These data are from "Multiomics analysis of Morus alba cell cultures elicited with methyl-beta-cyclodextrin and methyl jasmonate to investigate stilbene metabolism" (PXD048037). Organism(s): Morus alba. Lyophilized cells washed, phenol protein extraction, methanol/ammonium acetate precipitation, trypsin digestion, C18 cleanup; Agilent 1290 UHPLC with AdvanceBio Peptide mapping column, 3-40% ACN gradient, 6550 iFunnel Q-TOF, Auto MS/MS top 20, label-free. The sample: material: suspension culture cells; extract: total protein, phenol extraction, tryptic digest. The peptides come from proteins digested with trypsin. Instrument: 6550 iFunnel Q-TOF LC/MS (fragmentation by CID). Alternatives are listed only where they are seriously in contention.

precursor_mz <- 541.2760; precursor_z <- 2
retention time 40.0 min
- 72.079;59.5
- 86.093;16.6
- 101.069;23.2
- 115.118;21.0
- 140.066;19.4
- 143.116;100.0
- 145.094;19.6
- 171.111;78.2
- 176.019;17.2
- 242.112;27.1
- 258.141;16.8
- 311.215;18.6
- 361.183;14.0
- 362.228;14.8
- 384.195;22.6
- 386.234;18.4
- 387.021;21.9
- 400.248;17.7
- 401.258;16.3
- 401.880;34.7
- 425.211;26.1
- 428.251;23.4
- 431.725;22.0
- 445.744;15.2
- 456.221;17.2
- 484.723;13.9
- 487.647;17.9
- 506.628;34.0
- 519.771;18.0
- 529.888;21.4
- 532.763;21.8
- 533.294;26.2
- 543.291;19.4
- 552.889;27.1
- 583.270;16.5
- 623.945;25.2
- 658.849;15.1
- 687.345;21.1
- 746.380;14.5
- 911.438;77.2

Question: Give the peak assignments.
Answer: 583.27 (y4), 384.20 (y6^2 +LA), 911.44 (y8 +SG), 456.22 (y8^2), 171.11 (b2 +AV), 258.14 (b3 +S), 428.25 (b5 +GL), 143.12 (a2), 532.76 (precursor-NH3^2), 72.08 (imm. V), 86.09 (imm. L/I)

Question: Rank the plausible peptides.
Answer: AVSGLANMYR
How sure: 0.90

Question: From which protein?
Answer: Alpha-galactosidase (L484_027674, W9S1F6, Morus notabilis), residues 257 to 266.

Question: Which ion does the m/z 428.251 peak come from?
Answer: m/z 428.251 is labelled b5, which refers to the first 5 residues (AVSGL), charge 1+.